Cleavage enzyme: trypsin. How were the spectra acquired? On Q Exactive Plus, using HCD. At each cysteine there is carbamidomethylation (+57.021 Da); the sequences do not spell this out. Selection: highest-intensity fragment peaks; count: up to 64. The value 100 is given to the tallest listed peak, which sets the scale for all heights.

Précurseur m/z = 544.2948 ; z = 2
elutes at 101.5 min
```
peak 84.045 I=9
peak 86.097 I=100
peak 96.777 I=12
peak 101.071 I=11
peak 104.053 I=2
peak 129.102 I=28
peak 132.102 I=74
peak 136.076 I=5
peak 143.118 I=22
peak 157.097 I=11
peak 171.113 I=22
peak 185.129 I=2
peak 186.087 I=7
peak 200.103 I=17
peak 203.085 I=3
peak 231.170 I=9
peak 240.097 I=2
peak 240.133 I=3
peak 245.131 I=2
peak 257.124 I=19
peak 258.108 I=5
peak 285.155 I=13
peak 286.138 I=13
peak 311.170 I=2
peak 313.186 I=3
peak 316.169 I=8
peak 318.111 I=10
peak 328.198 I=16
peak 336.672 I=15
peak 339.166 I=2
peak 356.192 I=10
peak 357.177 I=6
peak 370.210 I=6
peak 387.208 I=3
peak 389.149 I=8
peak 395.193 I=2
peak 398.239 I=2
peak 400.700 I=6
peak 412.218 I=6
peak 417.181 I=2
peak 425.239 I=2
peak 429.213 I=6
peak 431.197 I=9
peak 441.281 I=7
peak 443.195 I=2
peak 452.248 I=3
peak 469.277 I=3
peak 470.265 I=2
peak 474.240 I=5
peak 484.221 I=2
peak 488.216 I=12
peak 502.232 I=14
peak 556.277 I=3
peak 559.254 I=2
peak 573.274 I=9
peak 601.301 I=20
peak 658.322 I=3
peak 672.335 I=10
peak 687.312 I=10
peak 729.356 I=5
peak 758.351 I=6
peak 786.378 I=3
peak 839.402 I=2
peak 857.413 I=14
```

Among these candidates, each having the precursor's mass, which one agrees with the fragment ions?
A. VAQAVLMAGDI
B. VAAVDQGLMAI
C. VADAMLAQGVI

Pick C, VADAMLAQGVI.

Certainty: 0.99
Interpreted peaks:
84.045 imm Q-NH3
86.097 imm L/I
101.071 imm Q
104.053 imm M
129.102 internal-GV-CO
132.102 y1
143.118 a2
157.097 internal-GV
171.113 b2
185.129 internal-LA
186.087 internal-QG
200.103 internal-AQ
203.085 internal-AM
231.170 y2
245.131 internal-ML
257.124 internal-AQG
258.108 internal-ADA
285.155 internal-QGV
286.138 b3
313.186 internal-LAQ
316.169 internal-AML
318.111 internal-DAM
339.166 b4-H2O
356.192 internal-AQGV
357.177 b4
370.210 internal-LAQG
387.208 internal-AMLA
389.149 internal-ADAM
398.239 y4-H2O
431.197 internal-DAML
470.265 y5-NH3
488.216 b5
601.301 b6
672.335 b7
839.402 b9-H2O
857.413 b9